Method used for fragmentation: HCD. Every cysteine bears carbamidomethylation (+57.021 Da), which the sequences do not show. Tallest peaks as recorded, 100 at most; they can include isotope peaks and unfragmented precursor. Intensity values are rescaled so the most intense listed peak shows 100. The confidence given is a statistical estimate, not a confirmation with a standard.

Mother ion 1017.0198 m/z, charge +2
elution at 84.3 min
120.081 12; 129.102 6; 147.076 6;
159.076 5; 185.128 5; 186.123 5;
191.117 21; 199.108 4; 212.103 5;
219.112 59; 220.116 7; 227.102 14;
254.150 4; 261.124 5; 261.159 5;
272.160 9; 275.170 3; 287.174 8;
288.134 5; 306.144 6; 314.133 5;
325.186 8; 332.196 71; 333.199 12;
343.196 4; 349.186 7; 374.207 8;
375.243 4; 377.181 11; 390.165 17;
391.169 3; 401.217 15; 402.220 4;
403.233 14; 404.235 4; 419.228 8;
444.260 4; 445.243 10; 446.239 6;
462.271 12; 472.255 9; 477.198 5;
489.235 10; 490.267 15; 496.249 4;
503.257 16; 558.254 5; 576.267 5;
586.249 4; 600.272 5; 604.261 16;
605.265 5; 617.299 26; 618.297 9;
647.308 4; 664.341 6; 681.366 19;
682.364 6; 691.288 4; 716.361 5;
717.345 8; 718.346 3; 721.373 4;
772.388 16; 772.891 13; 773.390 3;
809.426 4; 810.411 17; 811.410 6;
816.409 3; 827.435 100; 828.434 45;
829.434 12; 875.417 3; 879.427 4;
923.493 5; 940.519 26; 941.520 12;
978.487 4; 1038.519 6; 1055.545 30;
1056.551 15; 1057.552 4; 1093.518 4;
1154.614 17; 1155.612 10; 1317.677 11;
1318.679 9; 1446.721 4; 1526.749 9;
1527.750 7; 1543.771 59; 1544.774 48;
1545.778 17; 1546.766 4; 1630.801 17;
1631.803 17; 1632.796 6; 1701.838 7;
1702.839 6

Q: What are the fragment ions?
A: y1 (147.076) | y2 (275.170) | y4 (446.239) | y5 (503.257) | y6 (617.299) | y8 (827.435) | y9 (940.519) | y10 (1055.545) | y11 (1154.614) | y12 (1317.677) | y13 (1446.721) | y14 (1543.771) | y14 2+ (772.388) | y15 (1630.801) | b2 (219.112) | b3 (332.196) | b4 (403.233) | b5 (490.267) | b7 (716.361) | b8 (879.427) | b9 (978.487) | b10 (1093.518) | b16 (1701.838) | y6-NH3 (600.272) | y8-NH3 (810.411) | y9-NH3 (923.493) | y10-NH3 (1038.519) | y14-NH3 (1526.749) | b5-H2O (472.255) | a2 (191.117) | a5 (462.271) | AS internal (159.076) | LA internal (185.128) | GK internal (186.123) | PE-CO internal (199.108) | PE internal (227.102) | LAS-H2O internal (254.150) | FL internal (261.159) | LAS internal (272.160) | SPE internal (314.133) | PIN internal (325.186) | PEY internal (390.165) | FLAS internal (419.228) | SPEY internal (477.198) | PEYV internal (489.235) | PINGN internal (496.249) | PEYVN[+0.9840] internal (604.261) | PEYVN[+0.9840]L internal (717.345) | F immonium (120.081) | b2 isotope (220.116) | b3 isotope (333.199) | PEY internal isotope (391.169) | b4 isotope (404.235) | PEYVN[+0.9840] internal isotope (605.265) | y6 isotope (618.297) | PEYVN[+0.9840]L internal isotope (718.346) | y14 2+ isotope (772.891) | y14 2+ 2nd isotope (773.390) | y8-NH3 isotope (811.410) | y8 isotope (828.434) | y8 2nd isotope (829.434) | y9 isotope (941.520) | y10 isotope (1056.551) | y10 2nd isotope (1057.552) | y11 isotope (1155.612) | y12 isotope (1318.679) | y14-NH3 isotope (1527.750) | y14 isotope (1544.774) | y14 2nd isotope (1545.778) | y15 isotope (1631.803) | y15 2nd isotope (1632.796) | b16 isotope (1702.839)

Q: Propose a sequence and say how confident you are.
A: AFLASPEYVN[+0.9840]LPINGNGKQ (firm)